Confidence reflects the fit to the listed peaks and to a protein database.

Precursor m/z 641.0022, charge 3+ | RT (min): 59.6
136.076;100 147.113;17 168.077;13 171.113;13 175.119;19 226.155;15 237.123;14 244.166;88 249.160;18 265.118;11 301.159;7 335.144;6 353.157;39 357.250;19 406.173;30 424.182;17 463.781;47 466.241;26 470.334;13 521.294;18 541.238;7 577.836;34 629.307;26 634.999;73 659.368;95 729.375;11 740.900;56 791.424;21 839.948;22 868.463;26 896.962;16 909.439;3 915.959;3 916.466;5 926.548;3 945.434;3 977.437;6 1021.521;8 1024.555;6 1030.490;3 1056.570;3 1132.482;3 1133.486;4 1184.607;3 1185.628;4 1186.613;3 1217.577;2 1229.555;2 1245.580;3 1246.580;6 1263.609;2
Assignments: 175.119 = y1 +R, 926.548 = y8, 463.781 = y8(2+), 521.294 = y9(2+) +D, 577.836 = y10(2+) +I, 659.368 = y11(2+) +Y, 740.900 = y12(2+) +Y, 791.424 = y13(2+) +T, 839.948 = y14(2+) +P, 868.463 = y15(2+) +G, 1024.555 = y9-17, 168.077 = b2-18, 424.182 = b5-17, 977.437 = b9-18, 634.999 = prec-18(3+), 237.123 = int TY-28, 265.118 = int TY, 136.076 = immonium Y
Suggested sequence: QGGPTYYIDTNALRVPR 0.99
Precursor error: -0.3 ppm; Share of listed intensity explained: 59%; Bonds covered: 9 of 16; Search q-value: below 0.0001; Protein's organism: Mus musculus; Order taken from the database: Q1-G2, T10-P16
Likely also present: TNHIYVSSDDIKETGYTYILPK, 4+, precursor 640.08. Ions: 147.113 = y1, 244.166 = y2, 353.157 = b3, 357.250 = y3, 466.241 = b4, 470.334 = y4, 629.307 = b5, 1245.580 = b11

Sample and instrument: Sample from Mus musculus. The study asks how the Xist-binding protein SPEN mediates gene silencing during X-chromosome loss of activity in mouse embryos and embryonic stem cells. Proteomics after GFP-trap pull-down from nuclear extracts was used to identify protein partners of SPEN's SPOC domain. Conditions of this sample: material: nuclear extract; extract: GFP-trap immunoprecipitate. The proteins had been digested by trypsin. Spectra were recorded on Q Exactive HF-X using HCD fragmentation.